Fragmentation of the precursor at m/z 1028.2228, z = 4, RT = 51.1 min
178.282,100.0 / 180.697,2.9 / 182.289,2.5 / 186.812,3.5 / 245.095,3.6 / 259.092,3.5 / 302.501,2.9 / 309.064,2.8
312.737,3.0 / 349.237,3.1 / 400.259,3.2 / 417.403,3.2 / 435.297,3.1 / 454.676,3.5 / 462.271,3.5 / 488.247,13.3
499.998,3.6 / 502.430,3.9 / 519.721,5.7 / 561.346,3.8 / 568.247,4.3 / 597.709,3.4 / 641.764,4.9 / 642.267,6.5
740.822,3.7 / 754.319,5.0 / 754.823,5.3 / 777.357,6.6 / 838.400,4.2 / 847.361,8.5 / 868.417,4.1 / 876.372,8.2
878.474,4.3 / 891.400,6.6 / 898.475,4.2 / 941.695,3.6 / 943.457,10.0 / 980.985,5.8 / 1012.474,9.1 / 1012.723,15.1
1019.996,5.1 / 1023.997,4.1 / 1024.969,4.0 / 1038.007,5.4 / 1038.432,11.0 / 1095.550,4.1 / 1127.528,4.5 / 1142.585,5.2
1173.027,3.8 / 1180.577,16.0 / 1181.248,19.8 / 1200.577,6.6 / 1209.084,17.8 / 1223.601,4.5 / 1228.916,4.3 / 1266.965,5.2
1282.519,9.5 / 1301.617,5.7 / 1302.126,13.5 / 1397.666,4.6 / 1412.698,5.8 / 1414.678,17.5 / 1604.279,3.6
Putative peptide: SLEHFYNM(+15.99)PM(+15.99)PQWGGDLNSLNFDEITYYVKPSER
How sure: highly likely
Elemental formula: C185H265N45O58S2
Calculated mass: 4108.8612 Da
Error: +0.2 ppm
Intensity explained: 40%
Cleavages seen: 13 of 33
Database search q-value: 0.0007
From protein: Iron-sulfur cluster assembly protein SufB (sufB, O32162)
Position in protein: 54-87
Measured neutral mass: 4108.862 Da
Residues the ladder does not order: S1-Y6, P11-Q12, G15-L17, S19-I25, T26-Y27, Y28-K30, P31-R34
Annotation:
1209.08,y21²⁺
1414.68,y24²⁺
1180.58,y20²⁺
1302.13,y22²⁺
488.25,y4
1038.43,b8
943.46,y24³⁺
1282.52,b10
847.36,b13²⁺
891.40,b7
1200.58,y21-NH3²⁺
777.36,b6
642.27,b10²⁺ isotope
980.99,y16²⁺
519.72,b8²⁺
1038.01,y17²⁺
754.82,b12²⁺ isotope
1142.59,y9
754.32,b12²⁺
641.76,b10²⁺
568.25,b9²⁺
878.47,y7
868.42,y22³⁺

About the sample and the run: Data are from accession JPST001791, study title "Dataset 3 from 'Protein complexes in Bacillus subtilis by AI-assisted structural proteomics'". The sample was prepared from Bacillus subtilis subsp. subtilis str. 168. Conditions of this sample: strain: 168; material: cells, soluble proteome; treatment: in-cell crosslinking with DSSO; extract: crosslinked peptides enriched by cation exchange and size exclusion chromatography. The proteins were cleaved with trypsin. Spectrometer: Orbitrap Fusion Lumos.